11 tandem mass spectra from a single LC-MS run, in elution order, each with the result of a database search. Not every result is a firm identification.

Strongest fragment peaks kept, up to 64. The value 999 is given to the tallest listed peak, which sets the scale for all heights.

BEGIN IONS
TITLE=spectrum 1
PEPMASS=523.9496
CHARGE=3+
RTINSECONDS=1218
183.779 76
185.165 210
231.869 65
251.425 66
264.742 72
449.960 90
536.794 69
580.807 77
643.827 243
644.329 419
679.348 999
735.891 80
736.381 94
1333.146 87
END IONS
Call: VLAGTQSPEAGEVRR (60%)
Neutral mass: 1568.827 Da
Peak annotations:
- y12++, 643.83
- y13++, 679.35
- y14++, 735.89
- a2, 185.17

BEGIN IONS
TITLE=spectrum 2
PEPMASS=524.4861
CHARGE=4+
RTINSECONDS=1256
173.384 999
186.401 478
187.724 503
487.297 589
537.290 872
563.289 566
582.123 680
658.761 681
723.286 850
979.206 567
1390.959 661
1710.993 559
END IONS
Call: SYGSMHHAAMADGELTTSTK (60%)
Neutral mass: 2093.915 Da
Peak annotations:
- y5, 537.29
- b13++, 658.76
- b14++, 723.29

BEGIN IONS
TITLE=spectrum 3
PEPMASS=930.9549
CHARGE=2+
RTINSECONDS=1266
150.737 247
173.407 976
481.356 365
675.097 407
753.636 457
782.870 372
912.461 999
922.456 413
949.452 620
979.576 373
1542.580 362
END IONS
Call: APAQTGQASHPPMTPVDR (60%)
Neutral mass: 1859.895 Da
Peak annotations:
- y8, 912.46
- b10, 949.45
- prec-NH3++, 922.46

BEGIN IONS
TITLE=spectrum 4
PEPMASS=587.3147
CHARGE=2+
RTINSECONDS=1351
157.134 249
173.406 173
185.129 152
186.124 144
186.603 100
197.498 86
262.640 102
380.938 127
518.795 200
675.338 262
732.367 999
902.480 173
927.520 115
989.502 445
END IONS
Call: ALSGLGGSEVQR (90%)
PTMs: none | Theoretical neutral mass: 1172.6149 Da | Precursor mass error: -0.1 ppm | Explained intensity: 69% | Bonds covered: 4 of 11 | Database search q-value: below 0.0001 | Neutral mass: 1172.615 Da
Peak annotations:
- y6, 675.34
- y7, 732.37
- y9, 902.48
- y10, 989.50
- b2, 185.13
- a2, 157.13

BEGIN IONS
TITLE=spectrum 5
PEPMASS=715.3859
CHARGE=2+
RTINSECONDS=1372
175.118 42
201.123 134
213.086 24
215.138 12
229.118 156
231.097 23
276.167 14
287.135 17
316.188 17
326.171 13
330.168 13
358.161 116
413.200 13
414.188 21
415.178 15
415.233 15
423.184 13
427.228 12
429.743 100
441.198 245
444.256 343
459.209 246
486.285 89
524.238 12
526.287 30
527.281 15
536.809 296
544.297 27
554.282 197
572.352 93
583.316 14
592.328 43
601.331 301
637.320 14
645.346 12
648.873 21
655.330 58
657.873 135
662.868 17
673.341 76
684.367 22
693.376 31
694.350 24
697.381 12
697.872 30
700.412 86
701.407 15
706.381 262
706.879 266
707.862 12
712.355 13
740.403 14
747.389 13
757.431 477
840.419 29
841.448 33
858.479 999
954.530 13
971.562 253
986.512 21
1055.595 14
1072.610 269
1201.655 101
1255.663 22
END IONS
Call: DLETITGQKPATR (99%)
PTMs: none | Theoretical neutral mass: 1428.7573 Da | Precursor mass error: -0.0 ppm | Explained intensity: 93% | Bonds covered: 11 of 12 | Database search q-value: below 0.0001 | Neutral mass: 1428.757 Da
Peak annotations:
- y1, 175.12
- y2, 276.17
- y4, 444.26
- y5, 572.35
- y6, 700.41
- y7, 757.43
- y8, 858.48
- y8++, 429.74
- y9, 971.56
- y9++, 486.29
- y10, 1072.61
- y10++, 536.81
- y11, 1201.66
- y11++, 601.33
- y12++, 657.87
- b2, 229.12
- b3, 358.16
- b4, 459.21
- b6, 673.34
- b9, 986.51
- b12, 1255.66
- y4-NH3, 427.23
- y7-NH3, 740.40
- y8-NH3, 841.45
- y9-NH3, 954.53
- y11-H2O++, 592.33
- y12-H2O++, 648.87
- b4-H2O, 441.20
- b5-H2O, 554.28
- b6-H2O, 655.33
- b7-H2O, 712.36
- a2, 201.12
- a3, 330.17
- a6, 645.35
- prec-H2O++, 706.38
- prec-NH3++, 706.88
- internal-ET-H2O, 213.09
- internal-TI, 215.14
- internal-ET, 231.10
- internal-TGQ, 287.14
- internal-TIT, 316.19
- internal-TGQK, 415.23

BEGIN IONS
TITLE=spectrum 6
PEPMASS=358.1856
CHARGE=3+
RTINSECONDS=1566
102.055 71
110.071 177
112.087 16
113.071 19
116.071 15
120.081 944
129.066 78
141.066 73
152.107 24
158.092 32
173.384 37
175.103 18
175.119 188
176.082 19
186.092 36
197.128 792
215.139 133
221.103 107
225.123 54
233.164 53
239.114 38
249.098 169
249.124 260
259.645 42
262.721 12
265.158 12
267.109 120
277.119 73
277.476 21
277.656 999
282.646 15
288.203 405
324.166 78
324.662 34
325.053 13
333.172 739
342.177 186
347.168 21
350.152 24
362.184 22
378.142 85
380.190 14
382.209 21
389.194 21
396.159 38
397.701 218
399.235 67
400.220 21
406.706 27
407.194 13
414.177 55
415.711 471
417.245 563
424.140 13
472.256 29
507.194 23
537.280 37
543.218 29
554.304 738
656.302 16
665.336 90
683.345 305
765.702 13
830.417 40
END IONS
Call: ELFEHELR (99%)
PTMs: none | Theoretical neutral mass: 1071.5349 Da | Precursor mass error: +0.1 ppm | Explained intensity: 79% | Bonds covered: 7 of 7 | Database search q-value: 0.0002 | Neutral mass: 1071.535 Da
Peak annotations:
- y1, 175.12
- y2, 288.20
- y3, 417.25
- y4, 554.30
- y4++, 277.66
- y5, 683.35
- y5++, 342.18
- y6, 830.42
- y6++, 415.71
- y6+++, 277.48
- y7++, 472.26
- b5, 656.30
- y1-NH3, 158.09
- y3-H2O, 399.24
- y3-NH3, 400.22
- y4-NH3, 537.28
- y5-H2O, 665.34
- y5-H2O++, 333.17
- y6-H2O++, 406.71
- y6-NH3++, 407.19
- b2-H2O, 225.12
- a1, 102.06
- a2, 215.14
- internal-EH-CO, 239.11
- internal-EH-H2O, 249.10
- internal-FE-CO, 249.12
- internal-EH, 267.11
- internal-FE, 277.12
- internal-HEL-H2O, 362.18
- internal-HEL, 380.19
- internal-FEH, 414.18
- internal-FEHE, 543.22
- imm H, 110.07
- imm R-NH3, 112.09
- imm F, 120.08

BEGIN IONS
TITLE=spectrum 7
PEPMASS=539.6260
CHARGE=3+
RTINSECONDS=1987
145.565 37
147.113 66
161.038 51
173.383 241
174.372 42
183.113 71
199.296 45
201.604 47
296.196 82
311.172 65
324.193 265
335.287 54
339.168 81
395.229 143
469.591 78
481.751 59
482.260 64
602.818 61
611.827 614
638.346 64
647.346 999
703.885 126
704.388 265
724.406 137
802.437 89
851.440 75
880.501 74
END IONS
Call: [-17.0265]-QVIAFLRDEDATKK (90%)
PTMs: cyclisation to pyroglutamate on the N-terminus | Theoretical neutral mass: 1615.8570 Da | Precursor mass error: -0.5 ppm | Explained intensity: 64% | Bonds covered: 5 of 13 | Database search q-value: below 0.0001 | Neutral mass: 1615.856 Da
Peak annotations:
- y1, 147.11
- y8++, 481.75
- y10++, 611.83
- y11++, 647.35
- y12++, 703.89
- y12+++, 469.59
- b3, 324.19
- b4, 395.23
- y10-H2O++, 602.82
- a2, 183.11
- a3, 296.20

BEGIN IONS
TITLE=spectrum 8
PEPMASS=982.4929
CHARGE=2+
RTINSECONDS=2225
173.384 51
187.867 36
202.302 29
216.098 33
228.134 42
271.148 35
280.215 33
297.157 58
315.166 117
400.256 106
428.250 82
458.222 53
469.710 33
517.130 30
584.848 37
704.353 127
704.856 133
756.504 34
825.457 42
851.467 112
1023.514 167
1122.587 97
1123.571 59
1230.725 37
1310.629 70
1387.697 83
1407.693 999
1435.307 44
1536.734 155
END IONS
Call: VTNIEPGMVGDTEFSLVR (90%)
PTMs: none | Theoretical neutral mass: 1962.9721 Da | Precursor mass error: -0.4 ppm | Explained intensity: 80% | Bonds covered: 7 of 17 | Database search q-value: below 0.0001 | Neutral mass: 1962.971 Da
Peak annotations:
- y7, 851.47
- y9, 1023.51
- y10, 1122.59
- y12, 1310.63
- y13, 1407.69
- y13++, 704.35
- y14, 1536.73
- b3, 315.17
- b4, 428.25
- b3-H2O, 297.16
- a4, 400.26
- internal-TN, 216.10
- internal-NI, 228.13
- internal-TNIE, 458.22
- y13++ isotope, 704.86

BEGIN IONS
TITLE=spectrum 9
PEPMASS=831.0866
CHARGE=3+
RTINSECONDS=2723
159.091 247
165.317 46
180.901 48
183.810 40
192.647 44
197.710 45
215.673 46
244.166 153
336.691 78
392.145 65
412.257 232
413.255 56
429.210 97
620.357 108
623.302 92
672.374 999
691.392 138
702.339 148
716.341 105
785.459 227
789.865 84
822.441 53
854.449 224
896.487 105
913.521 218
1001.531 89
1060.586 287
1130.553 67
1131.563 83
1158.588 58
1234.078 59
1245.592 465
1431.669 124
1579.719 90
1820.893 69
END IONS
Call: VAQHAIAYFEDWFQIPYPAPK (99%)
PTMs: none | Theoretical neutral mass: 2490.2372 Da | Precursor mass error: +0.3 ppm | Explained intensity: 82% | Bonds covered: 12 of 20 | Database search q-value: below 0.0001 | Neutral mass: 2490.238 Da
Peak annotations:
- y2, 244.17
- y4, 412.26
- y6, 672.37
- y6++, 336.69
- y7, 785.46
- y8, 913.52
- y9, 1060.59
- b6, 620.36
- b7, 691.39
- b8, 854.45
- b9, 1001.53
- b10, 1130.55
- b11, 1245.59
- b11++, 623.30
- b12, 1431.67
- b12++, 716.34
- b13++, 789.87
- y8-NH3, 896.49
- internal-FED, 392.15
- imm W, 159.09
- b10 isotope, 1131.56

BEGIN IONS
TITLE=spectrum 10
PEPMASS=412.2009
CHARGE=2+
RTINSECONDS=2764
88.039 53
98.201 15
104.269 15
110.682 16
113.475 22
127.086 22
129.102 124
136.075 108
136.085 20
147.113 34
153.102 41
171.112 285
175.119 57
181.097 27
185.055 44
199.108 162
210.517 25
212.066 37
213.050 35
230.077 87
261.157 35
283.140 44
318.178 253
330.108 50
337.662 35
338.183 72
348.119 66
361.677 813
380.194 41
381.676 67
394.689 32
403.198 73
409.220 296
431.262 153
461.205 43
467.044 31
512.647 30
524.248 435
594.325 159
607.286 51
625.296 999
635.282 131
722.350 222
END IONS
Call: TPTDAYR (99%)
PTMs: none | Theoretical neutral mass: 822.3872 Da | Precursor mass error: +0.1 ppm | Explained intensity: 68% | Bonds covered: 6 of 6 | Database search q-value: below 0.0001 | Neutral mass: 822.387 Da
Peak annotations:
- y1, 175.12
- y2, 338.18
- y3, 409.22
- y4, 524.25
- y5, 625.30
- y6, 722.35
- y6++, 361.68
- b2, 199.11
- y5-H2O, 607.29
- b2-H2O, 181.10
- a2, 171.11
- prec-H2O++, 403.20
- imm D, 88.04
- imm Y, 136.08

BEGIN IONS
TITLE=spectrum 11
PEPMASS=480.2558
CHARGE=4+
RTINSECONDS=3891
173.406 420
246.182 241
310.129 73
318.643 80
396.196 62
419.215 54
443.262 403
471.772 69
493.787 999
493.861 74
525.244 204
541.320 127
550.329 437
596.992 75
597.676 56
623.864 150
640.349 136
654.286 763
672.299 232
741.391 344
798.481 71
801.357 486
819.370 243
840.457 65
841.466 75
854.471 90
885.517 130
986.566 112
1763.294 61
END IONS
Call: EQREEFLTSIRPGEVK (90%)
PTMs: none | Theoretical neutral mass: 1916.9956 Da | Precursor mass error: -0.8 ppm | Explained intensity: 75% | Bonds covered: 7 of 15 | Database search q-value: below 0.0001 | Neutral mass: 1916.994 Da
Peak annotations:
- y2, 246.18
- y7, 798.48
- y8, 885.52
- y8++, 443.26
- y9, 986.57
- y9++, 493.79
- y10++, 550.33
- y11++, 623.86
- y15+++, 596.99
- b5, 672.30
- b6, 819.37
- y10-H2O++, 541.32
- b3-H2O, 396.20
- b4-H2O, 525.24
- b5-H2O, 654.29
- b6-H2O, 801.36

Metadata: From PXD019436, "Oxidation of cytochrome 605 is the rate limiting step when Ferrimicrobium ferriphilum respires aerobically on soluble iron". The sample derives from Ferrimicrobium acidiphilum DSM 19497. Recorded for this sample: strain: DSM 19497; material: cells. The proteins underwent trypsin digestion. Measured on Orbitrap Fusion (HCD).